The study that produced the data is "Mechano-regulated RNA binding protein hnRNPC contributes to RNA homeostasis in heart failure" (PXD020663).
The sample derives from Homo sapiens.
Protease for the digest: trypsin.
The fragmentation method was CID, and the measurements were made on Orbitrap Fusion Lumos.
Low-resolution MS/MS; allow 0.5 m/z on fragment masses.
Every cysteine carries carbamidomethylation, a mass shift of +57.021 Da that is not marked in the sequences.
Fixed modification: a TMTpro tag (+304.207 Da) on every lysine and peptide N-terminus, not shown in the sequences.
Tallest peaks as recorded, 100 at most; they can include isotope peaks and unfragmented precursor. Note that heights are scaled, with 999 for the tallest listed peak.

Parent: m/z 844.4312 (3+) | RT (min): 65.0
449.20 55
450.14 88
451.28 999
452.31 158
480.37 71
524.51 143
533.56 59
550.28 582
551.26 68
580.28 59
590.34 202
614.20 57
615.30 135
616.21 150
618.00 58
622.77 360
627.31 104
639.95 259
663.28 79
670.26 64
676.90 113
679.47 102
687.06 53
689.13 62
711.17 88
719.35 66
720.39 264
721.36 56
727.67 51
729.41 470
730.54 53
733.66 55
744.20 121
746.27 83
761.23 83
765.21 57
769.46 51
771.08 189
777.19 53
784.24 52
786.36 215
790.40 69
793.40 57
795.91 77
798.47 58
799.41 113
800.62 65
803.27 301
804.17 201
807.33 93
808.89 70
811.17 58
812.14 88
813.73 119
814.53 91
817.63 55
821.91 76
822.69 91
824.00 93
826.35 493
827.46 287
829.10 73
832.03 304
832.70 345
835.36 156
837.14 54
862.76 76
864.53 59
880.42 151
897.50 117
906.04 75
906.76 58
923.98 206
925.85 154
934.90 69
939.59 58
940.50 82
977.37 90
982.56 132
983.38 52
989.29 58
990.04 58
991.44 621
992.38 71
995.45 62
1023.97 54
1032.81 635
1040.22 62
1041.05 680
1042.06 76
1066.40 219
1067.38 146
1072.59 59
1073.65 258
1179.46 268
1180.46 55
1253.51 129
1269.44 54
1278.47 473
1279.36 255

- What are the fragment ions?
  451.28 is y1; 452.31 is y1 isotope; 550.28 is y2; 551.26 is y2 isotope; 627.31 is y9(2+); 639.95 is b9(2+); 663.28 is y3; 676.90 is y10(2+); 720.39 is y4; 721.36 is y4 isotope; 790.40 is y5-NH3; 793.40 is b4; 807.33 is y5; 862.76 is b13(2+); 864.53 is y6; 897.50 is b14-H2O(2+); 977.37 is b6-H2O; 991.44 is b16(2+); 995.45 is b6; 1041.05 is b17(2+); 1066.40 is b7; 1067.38 is b7 isotope; 1179.46 is b8; 1180.46 is b8 isotope; 1253.51 is y9; 1278.47 is b9; 1279.36 is b9 isotope

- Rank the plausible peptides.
  DEDETTALVCDNGSGLVK
Confidence: confident, 99%
Alternatives: none close

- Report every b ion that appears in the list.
  b4, b6, b7, b8, b9, b13, b16 and b17.

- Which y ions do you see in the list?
  y1, y2, y3, y4, y5, y6, y9 and y10.

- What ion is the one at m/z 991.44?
  Peak at m/z 991.44, assigned b16(2+): the first 16 residues (DEDETTALVCDNGSGL), charge 2+.

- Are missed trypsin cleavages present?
  No site was missed.